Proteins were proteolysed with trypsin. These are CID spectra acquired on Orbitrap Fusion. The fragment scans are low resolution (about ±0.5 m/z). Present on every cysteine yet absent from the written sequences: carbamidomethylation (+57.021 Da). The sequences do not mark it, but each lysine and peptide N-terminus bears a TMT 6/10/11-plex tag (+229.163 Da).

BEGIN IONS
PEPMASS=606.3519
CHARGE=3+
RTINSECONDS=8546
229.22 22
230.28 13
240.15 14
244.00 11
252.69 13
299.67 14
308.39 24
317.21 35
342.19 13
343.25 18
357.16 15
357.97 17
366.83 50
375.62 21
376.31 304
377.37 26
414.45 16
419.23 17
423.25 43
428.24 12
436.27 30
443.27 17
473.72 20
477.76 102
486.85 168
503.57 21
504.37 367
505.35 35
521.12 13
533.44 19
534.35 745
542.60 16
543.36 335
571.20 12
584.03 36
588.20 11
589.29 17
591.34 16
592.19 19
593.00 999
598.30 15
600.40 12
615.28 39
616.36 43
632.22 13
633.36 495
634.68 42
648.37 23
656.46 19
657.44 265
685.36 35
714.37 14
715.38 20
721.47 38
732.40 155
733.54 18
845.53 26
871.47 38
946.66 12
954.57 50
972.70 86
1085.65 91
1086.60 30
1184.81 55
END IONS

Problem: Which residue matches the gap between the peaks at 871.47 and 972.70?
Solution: The spacing of 101.23 matches threonine (T), whose residue mass is 101.05.

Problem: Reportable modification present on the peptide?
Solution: No reportable modification.

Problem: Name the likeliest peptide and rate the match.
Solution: LPNMWTLVEQK
Est. probability: 0.99

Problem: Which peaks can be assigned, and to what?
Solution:
376.31 y1
504.37 y2
633.36 y3
317.21 y3^2
732.40 y4
366.83 y4^2
845.53 y5
423.25 y5^2
473.72 y6^2
685.36 b4
871.47 b5
436.27 b5^2
972.70 b6
486.85 b6^2
1085.65 b7
543.36 b7^2
1184.81 b8
593.00 b8^2
721.47 b10^2
616.36 y3-NH3
715.38 y4-NH3
954.57 b6-H2O
477.76 b6-H2O^2
534.35 b7-H2O^2
584.03 b8-H2O^2
648.37 b9-H2O^2
657.44 b9^2 or a4
377.37 y1 iso1
505.35 y2 iso1
733.54 y4 iso1
1086.60 b7 iso1